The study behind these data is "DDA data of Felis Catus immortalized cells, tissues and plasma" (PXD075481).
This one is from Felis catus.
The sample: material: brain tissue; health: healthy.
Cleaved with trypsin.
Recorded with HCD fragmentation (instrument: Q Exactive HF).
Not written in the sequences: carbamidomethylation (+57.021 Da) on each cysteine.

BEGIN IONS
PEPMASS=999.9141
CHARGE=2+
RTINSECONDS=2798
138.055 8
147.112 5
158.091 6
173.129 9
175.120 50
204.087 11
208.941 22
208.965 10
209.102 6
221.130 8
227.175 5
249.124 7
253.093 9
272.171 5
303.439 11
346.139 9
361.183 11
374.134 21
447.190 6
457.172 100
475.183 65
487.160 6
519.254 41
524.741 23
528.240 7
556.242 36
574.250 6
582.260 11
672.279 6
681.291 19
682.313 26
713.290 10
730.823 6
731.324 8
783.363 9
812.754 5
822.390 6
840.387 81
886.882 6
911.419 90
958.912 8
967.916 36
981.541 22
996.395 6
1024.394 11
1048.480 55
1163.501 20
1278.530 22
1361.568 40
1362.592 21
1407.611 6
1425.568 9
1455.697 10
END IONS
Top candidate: (-17.03)-QDFTVM(+15.99)DDHAGTYGTGER
Assignment confidence: 99%
Mods: cyclisation to pyroglutamate on the N-terminus and oxidation on M6
Chemical formula: C83H119N23O33S
Calculated monoisotopic mass: 1997.8061 Da
Precursor mass error: +3.8 ppm
Explained intensity: 81%
Backbone bonds with an ion: 14 of 17
Source protein: Microtubule-associated protein (MAPT, A0ABI7XG37)
Observed mass: 1997.814 Da
Residues whose order the peaks leave open: Q1-D2, G14-T15, G16-E17
Annotated peaks:
y1+ 175.120
y3+ 361.183
y5+ 519.254
y6+ 682.313
y7+ 783.363
y8+ 840.387
y9+ 911.419
y10+ 1048.480
y10++ 524.741
y11+ 1163.501
y11++ 582.260
y12+ 1278.530
y13+ 1425.568
y13++ 713.290
y16++ 886.882
b3+ 374.134
b4+ 475.183
b5+ 574.250
y1-NH3+ 158.091
y13-CH4SO+ 1361.568
y13-CH4SO++ 681.291
b4-H2O+ 457.172
b5-H2O+ 556.242
b9-CH4SO+ 1024.394
a3+ 346.139
a4+ 447.190
parent-CH4SO++ 967.916
internal HA 209.102
internal FT-CO 221.130
internal FT 249.124
internal DH 253.093